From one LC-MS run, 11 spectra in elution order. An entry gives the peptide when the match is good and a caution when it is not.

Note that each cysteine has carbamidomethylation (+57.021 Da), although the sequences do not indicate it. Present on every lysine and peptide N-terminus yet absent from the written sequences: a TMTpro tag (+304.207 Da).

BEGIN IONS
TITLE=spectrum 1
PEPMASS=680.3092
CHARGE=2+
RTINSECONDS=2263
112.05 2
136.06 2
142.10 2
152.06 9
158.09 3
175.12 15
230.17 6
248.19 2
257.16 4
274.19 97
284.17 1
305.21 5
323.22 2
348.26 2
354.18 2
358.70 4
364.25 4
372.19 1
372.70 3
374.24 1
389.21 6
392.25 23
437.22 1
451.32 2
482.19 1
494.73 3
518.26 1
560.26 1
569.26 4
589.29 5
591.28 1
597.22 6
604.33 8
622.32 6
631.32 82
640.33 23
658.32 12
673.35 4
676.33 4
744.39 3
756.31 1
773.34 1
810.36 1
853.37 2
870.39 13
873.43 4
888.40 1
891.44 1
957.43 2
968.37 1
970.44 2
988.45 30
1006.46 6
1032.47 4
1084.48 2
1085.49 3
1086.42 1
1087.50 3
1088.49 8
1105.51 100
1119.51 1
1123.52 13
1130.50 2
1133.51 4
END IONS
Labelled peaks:
175.12 → y1+
274.19 → y2+
389.21 → y3+
518.26 → y4+
589.29 → y5+
968.37 → y8+
392.25 → b1+
604.33 → b3+
1086.42 → b7+
158.09 → y1-NH3+
257.16 → y2-NH3+
372.19 → y3-NH3+
658.32 → y6-H3PO4+
773.34 → y7-H3PO4+
870.39 → y8-H3PO4+
673.35 → b4-H3PO4+
744.39 → b5-H3PO4+
873.43 → b6-H3PO4+
988.45 → b7-H3PO4+
364.25 → a1+
631.32 → parent-H3PO4++
305.21 → cleaved tag
Best candidate: SPDS[Phospho]AEDVR
Est. probability: 99%
Mods: phosphorylation on S4
Species: Bos taurus
Order not fixed by the main ion series: P2-D3

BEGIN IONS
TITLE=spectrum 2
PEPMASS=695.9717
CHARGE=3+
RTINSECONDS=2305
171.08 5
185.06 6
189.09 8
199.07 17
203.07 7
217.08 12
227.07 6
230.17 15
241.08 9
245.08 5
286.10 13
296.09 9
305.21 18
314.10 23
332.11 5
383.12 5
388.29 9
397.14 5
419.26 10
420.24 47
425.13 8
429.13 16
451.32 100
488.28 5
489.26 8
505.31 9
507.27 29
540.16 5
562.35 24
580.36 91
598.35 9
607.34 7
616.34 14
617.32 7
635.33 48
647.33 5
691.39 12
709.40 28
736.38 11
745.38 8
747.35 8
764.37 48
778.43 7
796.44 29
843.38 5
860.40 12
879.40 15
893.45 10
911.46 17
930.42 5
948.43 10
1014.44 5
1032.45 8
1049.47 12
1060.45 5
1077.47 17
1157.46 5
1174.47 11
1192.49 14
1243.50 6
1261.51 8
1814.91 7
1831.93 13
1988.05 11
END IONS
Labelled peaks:
451.32 → y1+
580.36 → y2+
709.40 → y3+
796.44 → y4+
911.46 → y5+
420.24 → b1+
562.35 → y2-H2O+
691.39 → y3-H2O+
778.43 → y4-H2O+
893.45 → y5-H2O+
489.26 → b2-H3PO4+
617.32 → b3-H3PO4+
948.43 → b6-H3PO4+
1077.47 → b7-H3PO4+
1192.49 → b8-H3PO4+
185.06 → internal DS-H2O
189.09 → internal SE-CO
199.07 → internal SE-H2O
203.07 → internal DS
217.08 → internal SE
227.07 → internal ED-H2O
245.08 → internal ED
314.10 → internal EDS-H2O
332.11 → internal EDS
305.21 → cleaved tag
Best candidate: N[Deamidated]S[Phospho]QEDSEDSEEK
Est. probability: 70%
Not ruled out: NS[Phospho]Q[Deamidated]EDSEDSEEK 15%
Species: Mus musculus

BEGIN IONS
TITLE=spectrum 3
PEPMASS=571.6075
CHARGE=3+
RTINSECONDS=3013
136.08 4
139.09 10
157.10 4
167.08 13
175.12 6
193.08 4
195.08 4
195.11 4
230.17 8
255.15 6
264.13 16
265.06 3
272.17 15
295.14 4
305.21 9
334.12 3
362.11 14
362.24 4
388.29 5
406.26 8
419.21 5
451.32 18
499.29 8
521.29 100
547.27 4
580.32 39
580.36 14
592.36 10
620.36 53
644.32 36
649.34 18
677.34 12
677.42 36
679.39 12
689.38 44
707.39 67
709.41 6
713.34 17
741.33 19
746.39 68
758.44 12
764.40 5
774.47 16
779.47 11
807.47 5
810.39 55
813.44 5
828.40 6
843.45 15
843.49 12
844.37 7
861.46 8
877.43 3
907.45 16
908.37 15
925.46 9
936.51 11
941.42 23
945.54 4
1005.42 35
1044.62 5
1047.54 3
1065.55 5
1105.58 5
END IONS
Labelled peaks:
175.12 → y1+
272.17 → y2+
419.21 → y3+
547.27 → y4+
644.32 → y5+
908.37 → y7+
1005.42 → y8+
406.26 → b1+
521.29 → b2+
620.36 → b3+
707.39 → b4+
255.15 → y2-NH3+
580.32 → y5-CH4SO+
713.34 → y6-H3PO4+
810.39 → y7-H3PO4+
844.37 → y7-CH4SO+
907.45 → y8-H3PO4+
941.42 → y8-CH4SO+
689.38 → b4-H2O+
592.36 → a3+
679.39 → a4+
195.11 → internal PP
265.06 → internal PS[Phospho]
362.11 → internal PPS[Phospho]
305.21 → cleaved tag
Best candidate: TDVSPPS[Phospho]PQM[Oxidation]PR as its M+1 isotope
Est. probability: 99%
Mods: phosphorylation on S7 and oxidation on M10
Species: Mus musculus
Order not fixed by the main ion series: P6-S7

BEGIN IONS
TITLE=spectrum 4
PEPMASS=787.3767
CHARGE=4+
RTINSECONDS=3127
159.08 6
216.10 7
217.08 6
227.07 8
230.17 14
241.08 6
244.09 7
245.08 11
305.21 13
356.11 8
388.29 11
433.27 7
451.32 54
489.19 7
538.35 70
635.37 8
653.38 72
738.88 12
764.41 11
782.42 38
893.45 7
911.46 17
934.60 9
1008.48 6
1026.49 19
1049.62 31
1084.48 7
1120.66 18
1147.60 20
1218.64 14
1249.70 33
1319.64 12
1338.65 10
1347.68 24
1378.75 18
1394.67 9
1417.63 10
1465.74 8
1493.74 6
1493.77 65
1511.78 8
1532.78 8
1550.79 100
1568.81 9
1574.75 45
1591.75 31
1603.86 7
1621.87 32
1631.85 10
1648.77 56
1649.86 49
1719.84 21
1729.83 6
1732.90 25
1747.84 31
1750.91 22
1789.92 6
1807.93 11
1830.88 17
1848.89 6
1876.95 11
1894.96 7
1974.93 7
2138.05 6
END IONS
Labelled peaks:
451.32 → y1+
538.35 → y2+
653.38 → y3+
782.42 → y4+
911.46 → y5+
1026.49 → y6+
433.27 → b1+
1147.60 → b4+
1218.64 → b5+
1347.68 → b6+
1591.75 → b8+
1648.77 → b9+
1747.84 → b10+
1848.89 → b11+
635.37 → y3-H2O+
764.41 → y4-H2O+
893.45 → y5-H2O+
1008.48 → y6-H2O+
934.60 → b3-H3PO4+
1049.62 → b4-H3PO4+
1120.66 → b5-H3PO4+
1249.70 → b6-H3PO4+
1378.75 → b7-H3PO4+
1493.77 → b8-H3PO4+
1550.79 → b9-H3PO4+
1649.86 → b10-H3PO4+
1729.83 → b10-H2O+
1750.91 → b11-H3PO4+
1830.88 → b11-H2O+
1807.93 → b12-H3PO4+
1894.96 → b13-H3PO4+
1974.93 → b13-H2O+
2138.05 → b15-H3PO4+
1719.84 → a10+
159.08 → internal TG
216.10 → internal SQ
217.08 → internal ED-CO
227.07 → internal ED-H2O
244.09 → internal QD
245.08 → internal ED
305.21 → cleaved tag
Best candidate: QKS[Phospho]DAEEDGVTGSQDEEDSK
Est. probability: 99%
Mods: phosphorylation on S3
Species: Mus musculus
Order not fixed by the main ion series: K2-D4, E7-D8, G12-Q14

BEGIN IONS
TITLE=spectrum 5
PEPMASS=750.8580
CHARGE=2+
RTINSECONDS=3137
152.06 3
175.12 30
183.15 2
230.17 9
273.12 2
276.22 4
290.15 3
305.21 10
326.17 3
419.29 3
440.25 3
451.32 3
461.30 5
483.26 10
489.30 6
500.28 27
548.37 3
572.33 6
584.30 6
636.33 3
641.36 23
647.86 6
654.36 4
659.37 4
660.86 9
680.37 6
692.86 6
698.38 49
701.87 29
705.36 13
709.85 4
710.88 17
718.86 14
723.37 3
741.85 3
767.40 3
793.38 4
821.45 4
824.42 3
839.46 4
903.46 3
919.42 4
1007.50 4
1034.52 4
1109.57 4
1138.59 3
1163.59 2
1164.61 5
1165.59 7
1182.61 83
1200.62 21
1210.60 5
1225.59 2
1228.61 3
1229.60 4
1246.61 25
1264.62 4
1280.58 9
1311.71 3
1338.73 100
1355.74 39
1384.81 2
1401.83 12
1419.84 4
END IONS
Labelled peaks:
175.12 → y1+
290.15 → y2+
500.28 → y4+
698.38 → y6+
489.30 → b2+
636.33 → b3+
273.12 → y2-NH3+
483.26 → y4-NH3+
584.30 → y5-NH3+
680.37 → y6-H2O+
767.40 → y7-H3PO4+
572.33 → b3-CH4SO+
705.36 → b4-H3PO4+
903.46 → b6-H3PO4+
1228.61 → b9-H3PO4+
461.30 → a2+
701.87 → parent-H3PO4++
718.86 → parent-CH4SO++
741.85 → parent-H2O++
326.17 → internal PLD
305.21 → cleaved tag
Best candidate: PSM[Oxidation]S[Phospho]PTPLDR
Est. probability: 98%
Mods: oxidation on M3 and phosphorylation on S4
Species: Mus musculus
Order not fixed by the main ion series: P1-S2, P5-T6, P7-L8

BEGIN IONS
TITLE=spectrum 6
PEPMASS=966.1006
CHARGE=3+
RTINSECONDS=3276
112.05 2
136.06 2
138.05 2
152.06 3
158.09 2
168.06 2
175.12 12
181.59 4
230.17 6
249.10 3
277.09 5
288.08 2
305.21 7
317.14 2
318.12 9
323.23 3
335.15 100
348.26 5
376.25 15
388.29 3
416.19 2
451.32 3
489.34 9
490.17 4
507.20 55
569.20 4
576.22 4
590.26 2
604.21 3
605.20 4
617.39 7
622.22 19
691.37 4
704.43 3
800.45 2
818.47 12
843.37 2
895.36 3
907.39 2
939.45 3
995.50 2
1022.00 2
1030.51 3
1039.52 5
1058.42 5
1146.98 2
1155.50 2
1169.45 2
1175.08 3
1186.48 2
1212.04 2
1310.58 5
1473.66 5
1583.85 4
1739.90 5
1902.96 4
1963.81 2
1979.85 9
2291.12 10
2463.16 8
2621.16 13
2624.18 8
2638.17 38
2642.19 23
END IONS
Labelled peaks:
175.12 → y1+
335.15 → y2+
507.20 → y4+
622.22 → y5+
895.36 → y8+
376.25 → b1+
489.34 → b2+
617.39 → b3+
704.43 → b4+
818.47 → b5+
158.09 → y1-NH3+
317.14 → y2-H2O+
318.12 → y2-NH3+
490.17 → y4-NH3+
604.21 → y5-H2O+
605.20 → y5-NH3+
800.45 → b5-H2O+
1739.90 → b13-H2O+
348.26 → a1+
288.08 → internal N[Deamidated]GD
305.21 → cleaved tag
Best candidate: ALQSNPSERENVQY[Phospho]SSVN[Deamidated]GDCR as its M+1 isotope
Est. probability: 90%
Mods: phosphorylation on Y14 and deamidation on N18
Species: Mus musculus
Order not fixed by the main ion series: P6-Y14, S15-V17, G19-D20

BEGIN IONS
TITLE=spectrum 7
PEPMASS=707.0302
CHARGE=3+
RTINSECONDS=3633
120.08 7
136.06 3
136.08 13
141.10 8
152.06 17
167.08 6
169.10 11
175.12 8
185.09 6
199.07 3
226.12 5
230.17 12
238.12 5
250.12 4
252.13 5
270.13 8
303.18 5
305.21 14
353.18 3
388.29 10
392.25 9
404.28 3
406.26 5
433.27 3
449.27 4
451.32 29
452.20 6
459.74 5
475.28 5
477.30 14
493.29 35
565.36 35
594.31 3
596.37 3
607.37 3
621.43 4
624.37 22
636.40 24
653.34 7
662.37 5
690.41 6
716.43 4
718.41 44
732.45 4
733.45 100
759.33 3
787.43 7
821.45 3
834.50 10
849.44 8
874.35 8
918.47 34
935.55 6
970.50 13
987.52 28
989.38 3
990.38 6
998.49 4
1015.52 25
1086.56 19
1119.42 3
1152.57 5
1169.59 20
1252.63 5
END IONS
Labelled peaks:
451.32 → y1+
565.36 → y2+
636.40 → y3+
733.45 → y4+
834.50 → y5+
935.55 → y6+
392.25 → b1+
493.29 → b2+
718.41 → b4+
849.44 → b5+
716.43 → y4-NH3+
1252.63 → y9-H2O+
475.28 → b2-H2O+
918.47 → b6-H3PO4+
1015.52 → b7-H3PO4+
1086.56 → b8-H3PO4+
690.41 → a4+
821.45 → a5+
141.10 → internal PA-CO
169.10 → internal PA
226.12 → internal PQ
305.21 → cleaved tag
Best candidate: STPQMS[Phospho]PATTPANK
Est. probability: 99%
Mods: phosphorylation on S6
Species: Mus musculus
Order not fixed by the main ion series: P3-Q4, S6-A8

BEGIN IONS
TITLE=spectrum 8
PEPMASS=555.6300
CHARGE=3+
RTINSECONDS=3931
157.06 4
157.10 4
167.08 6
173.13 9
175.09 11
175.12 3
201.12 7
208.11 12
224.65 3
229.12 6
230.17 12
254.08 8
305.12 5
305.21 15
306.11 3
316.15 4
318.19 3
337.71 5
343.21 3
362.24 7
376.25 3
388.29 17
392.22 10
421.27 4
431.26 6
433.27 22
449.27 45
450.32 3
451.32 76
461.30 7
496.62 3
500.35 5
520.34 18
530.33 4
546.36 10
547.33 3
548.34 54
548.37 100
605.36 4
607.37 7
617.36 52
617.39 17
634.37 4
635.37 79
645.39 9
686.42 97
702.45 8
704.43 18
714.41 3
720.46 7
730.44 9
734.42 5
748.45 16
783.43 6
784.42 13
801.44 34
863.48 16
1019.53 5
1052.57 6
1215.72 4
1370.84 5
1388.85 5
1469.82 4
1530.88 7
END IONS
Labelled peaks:
451.32 → y1+
548.37 → y2+
362.24 → b1+
449.27 → b2+
548.34 → b3+
635.37 → b4+
748.45 → b5+
863.48 → b6+
617.39 → y3-H3PO4+
704.43 → y4-H3PO4+
431.26 → b2-H2O+
530.33 → b3-H2O+
617.36 → b4-H2O+
730.44 → b5-H2O+
1019.53 → b8-H3PO4+
421.27 → a2+
520.34 → a3+
607.37 → a4+
720.46 → a5+
173.13 → internal SL-CO
201.12 → internal SL
229.12 → internal LN[Deamidated]
316.15 → internal SLN[Deamidated]
305.21 → cleaved tag
Best candidate: GSVSLN[Deamidated]SS[Phospho]PK
Est. probability: 90%
Mods: deamidation on N6 and phosphorylation on S8
Species: Mus musculus
Order not fixed by the main ion series: S7-S8

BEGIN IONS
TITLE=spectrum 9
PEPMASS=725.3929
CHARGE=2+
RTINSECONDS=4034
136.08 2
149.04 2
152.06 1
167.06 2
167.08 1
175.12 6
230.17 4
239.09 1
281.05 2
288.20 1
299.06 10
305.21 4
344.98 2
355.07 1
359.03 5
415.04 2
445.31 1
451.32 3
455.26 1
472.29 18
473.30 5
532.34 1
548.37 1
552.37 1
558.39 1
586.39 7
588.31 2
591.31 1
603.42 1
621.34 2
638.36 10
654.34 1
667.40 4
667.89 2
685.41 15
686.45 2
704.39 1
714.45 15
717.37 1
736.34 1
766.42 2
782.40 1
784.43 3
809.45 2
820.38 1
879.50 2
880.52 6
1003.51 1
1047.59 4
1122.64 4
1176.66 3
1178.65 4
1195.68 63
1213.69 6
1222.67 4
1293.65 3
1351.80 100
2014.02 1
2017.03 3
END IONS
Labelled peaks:
175.12 → y1+
288.20 → y2+
472.29 → y4+
736.34 → y6+
473.30 → b2+
586.39 → b3+
714.45 → b4+
455.26 → y4-NH3+
638.36 → y6-H3PO4+
766.42 → y7-H3PO4+
879.50 → y8-H3PO4+
880.52 → b6-H3PO4+
445.31 → a2+
558.39 → a3+
686.45 → a4+
305.21 → cleaved tag
Best candidate: PALQPS[Phospho]PSIR
Est. probability: 99%
Mods: phosphorylation on S6
Species: Mus musculus
Order not fixed by the main ion series: P1-A2, P5-S6, P7-S8

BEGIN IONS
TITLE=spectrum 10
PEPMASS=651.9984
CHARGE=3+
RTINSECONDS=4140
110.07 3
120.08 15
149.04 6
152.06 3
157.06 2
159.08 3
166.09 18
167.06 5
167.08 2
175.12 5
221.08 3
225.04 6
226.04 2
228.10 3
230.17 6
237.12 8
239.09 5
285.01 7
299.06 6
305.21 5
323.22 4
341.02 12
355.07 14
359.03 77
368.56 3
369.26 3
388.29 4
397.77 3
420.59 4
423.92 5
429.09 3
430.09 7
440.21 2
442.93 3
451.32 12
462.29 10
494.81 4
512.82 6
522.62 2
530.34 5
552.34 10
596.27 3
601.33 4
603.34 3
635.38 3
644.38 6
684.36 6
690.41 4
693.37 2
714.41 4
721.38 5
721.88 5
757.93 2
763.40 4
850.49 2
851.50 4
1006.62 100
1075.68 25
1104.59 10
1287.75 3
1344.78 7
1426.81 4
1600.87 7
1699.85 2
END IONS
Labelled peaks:
166.09 → y1+
237.12 → y2+
369.26 → b1++
397.77 → b2++
462.29 → b3++
1104.59 → b4+
601.33 → b5++
693.37 → b7++
721.88 → b8++
1006.62 → b4-H3PO4+
552.34 → b5-H3PO4++
1287.75 → b7-H3PO4+
644.38 → b7-H3PO4++
684.36 → b7-H2O++
1344.78 → b8-H3PO4+
763.40 → b9-H2O++
1699.85 → b11-H2O+
159.08 → internal GT
440.21 → internal PPSGT
120.08 → imm F
305.21 → cleaved tag
Best candidate: KGET[Phospho]PPSGTSSAF
Est. probability: 99%
Mods: phosphorylation on T4
Species: Mus musculus
Order not fixed by the main ion series: P6-S7, T9-S11

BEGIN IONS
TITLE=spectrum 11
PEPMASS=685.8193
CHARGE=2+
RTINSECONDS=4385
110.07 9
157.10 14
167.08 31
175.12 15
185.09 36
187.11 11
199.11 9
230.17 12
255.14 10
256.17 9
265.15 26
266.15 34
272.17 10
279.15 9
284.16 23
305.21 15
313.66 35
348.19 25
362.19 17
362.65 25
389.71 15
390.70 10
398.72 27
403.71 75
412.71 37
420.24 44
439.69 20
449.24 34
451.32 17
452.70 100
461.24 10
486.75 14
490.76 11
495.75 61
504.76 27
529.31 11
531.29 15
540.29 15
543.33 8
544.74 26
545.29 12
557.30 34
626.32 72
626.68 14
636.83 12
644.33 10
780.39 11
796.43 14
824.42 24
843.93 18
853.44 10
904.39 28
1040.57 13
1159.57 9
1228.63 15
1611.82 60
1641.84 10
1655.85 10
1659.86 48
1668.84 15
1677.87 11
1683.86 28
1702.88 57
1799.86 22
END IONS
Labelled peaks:
265.15 → y2+
449.24 → y4+
420.24 → b1+
557.30 → b2+
626.32 → b3-H3PO4+
362.19 → b4-H3PO4++
824.42 → b5-H3PO4+
904.39 → b5-H2O+
412.71 → b5-H3PO4++
452.70 → b5-H2O++
461.24 → b6-H3PO4++
504.76 → b7-H3PO4++
544.74 → b7-H2O++
529.31 → a2+
636.83 → parent-H3PO4++
266.15 → internal PSV-H2O
284.16 → internal PSV
110.07 → imm H
305.21 → cleaved tag
Best candidate: DHS[Phospho]PTPSVF
Est. probability: 98%
Mods: phosphorylation on S3
Species: Mus musculus
Order not fixed by the main ion series: S3-T5, P6-S7, V8-F9

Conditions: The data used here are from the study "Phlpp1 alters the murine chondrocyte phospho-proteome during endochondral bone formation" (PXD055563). The sample analysed here came from Mus musculus. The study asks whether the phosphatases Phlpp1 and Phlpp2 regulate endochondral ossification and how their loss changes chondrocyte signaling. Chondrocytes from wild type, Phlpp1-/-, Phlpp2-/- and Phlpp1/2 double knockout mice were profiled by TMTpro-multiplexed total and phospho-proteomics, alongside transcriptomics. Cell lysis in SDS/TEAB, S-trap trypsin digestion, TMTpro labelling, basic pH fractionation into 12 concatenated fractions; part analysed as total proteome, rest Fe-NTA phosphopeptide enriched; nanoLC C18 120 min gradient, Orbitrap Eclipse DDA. The sample: material: chondrocytes; extract: phosphopeptide enriched (Fe-NTA); fraction: 10. Peptides were generated by digestion with trypsin.